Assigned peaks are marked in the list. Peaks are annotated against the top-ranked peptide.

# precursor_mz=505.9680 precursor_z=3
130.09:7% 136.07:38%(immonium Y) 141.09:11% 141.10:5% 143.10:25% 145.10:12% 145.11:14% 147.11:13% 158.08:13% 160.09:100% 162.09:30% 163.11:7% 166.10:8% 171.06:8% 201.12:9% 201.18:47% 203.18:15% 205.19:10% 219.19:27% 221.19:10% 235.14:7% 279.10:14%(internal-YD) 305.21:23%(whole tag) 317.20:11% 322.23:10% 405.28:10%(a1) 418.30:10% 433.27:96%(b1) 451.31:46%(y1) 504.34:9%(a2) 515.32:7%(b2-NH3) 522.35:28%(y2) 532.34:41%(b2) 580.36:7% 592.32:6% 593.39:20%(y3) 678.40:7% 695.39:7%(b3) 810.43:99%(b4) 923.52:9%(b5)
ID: [iTRAQ8plex]-QVYDIAAK[iTRAQ8plex] - near certain
Precursor error: -6.3 ppm | Backbone bonds with an ion: 7 of 7 | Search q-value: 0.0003 | From protein: Alkyldihydroxyacetonephosphate synthase, peroxisomal (Agps, Q8C0I1) | Species: Mus musculus | Precursor neutral mass: 1514.882 Da | Residues the ladder does not order: none

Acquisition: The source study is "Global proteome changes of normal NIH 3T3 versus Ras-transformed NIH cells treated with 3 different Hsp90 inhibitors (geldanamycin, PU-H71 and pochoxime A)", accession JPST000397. The material is from Mus musculus. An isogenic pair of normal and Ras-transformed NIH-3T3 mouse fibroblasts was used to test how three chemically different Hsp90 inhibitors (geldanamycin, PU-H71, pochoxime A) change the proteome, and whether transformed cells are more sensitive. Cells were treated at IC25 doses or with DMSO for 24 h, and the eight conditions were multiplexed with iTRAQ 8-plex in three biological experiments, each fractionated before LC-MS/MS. Sample conditions: material: cultured fibroblast cells; time: 24 h treatment; medium: DMEM with 10% fetal bovine serum; mixed in run: normal NIH-3T3 and Ras-transformed NIH-3T3 cells treated with vehicle (DMSO), geldanamycin, PU-H71 or pochoxime A. Proteolysis was carried out with trypsin. The peptides were measured on TripleTOF 5600.